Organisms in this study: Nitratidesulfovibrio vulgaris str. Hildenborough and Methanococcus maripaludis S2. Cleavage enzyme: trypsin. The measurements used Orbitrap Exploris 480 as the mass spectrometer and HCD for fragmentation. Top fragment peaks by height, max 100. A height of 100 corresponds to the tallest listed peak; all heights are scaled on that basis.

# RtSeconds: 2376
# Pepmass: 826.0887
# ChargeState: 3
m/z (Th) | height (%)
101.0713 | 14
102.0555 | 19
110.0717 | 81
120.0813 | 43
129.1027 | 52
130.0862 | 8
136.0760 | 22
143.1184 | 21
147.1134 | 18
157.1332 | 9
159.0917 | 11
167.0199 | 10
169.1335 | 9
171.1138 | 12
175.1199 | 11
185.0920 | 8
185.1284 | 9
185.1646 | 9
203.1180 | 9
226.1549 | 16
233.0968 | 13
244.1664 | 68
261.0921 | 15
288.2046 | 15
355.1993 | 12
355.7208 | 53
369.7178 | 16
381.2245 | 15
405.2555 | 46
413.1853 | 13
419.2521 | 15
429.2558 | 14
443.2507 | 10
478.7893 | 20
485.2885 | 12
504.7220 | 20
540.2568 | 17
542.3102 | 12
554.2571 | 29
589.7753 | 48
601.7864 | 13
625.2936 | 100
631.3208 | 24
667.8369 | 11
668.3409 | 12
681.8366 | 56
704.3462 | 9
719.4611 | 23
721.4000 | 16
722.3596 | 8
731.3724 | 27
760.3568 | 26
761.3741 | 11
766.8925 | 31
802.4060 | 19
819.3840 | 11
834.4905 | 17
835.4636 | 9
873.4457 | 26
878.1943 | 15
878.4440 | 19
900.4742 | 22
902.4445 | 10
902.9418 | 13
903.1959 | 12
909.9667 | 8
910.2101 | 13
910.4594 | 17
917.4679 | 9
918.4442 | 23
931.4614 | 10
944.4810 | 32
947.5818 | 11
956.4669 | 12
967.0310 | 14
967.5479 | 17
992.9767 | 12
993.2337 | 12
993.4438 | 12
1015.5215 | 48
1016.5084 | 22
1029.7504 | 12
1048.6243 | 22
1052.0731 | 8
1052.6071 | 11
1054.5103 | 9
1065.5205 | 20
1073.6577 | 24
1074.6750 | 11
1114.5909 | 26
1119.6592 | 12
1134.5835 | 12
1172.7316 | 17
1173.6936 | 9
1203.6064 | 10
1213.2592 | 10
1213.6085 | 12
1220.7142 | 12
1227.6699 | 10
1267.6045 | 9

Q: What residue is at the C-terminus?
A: R, arginine.

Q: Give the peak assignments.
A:
175.12 y1 +R
288.20 y2 +L
631.32 y6
760.36 y7 +E
873.45 y8 +L
944.48 y9 +A
1015.52 y10 +A
1114.59 y11 +V
1227.67 y12 +L
504.72 b10++
554.26 b11++ +V
589.78 b12++ +A
625.29 b13++ +A
681.84 b14++ +L
731.37 b15++ +V
766.89 b16++ +A
802.41 b17++ +A
722.36 b15-H2O++
102.06 immonium E
110.07 immonium H

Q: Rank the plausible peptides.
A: MGARPDEHGGVAALVAALEGGNDLR - confident, 99%

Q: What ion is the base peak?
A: The m/z 625.2936 peak is b13++, meaning the first 13 residues (MGARPDEHGGVAA), charge 2+.

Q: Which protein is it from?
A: Rhodanese-like domain protein (DVU_1368, Q72CB5, Nitratidesulfovibrio vulgaris), residues 209 to 233.

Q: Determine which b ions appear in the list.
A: b10, b11, b12, b13, b14, b15, b16 and b17.

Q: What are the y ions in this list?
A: y1, y2, y6, y7, y8, y9, y10, y11 and y12.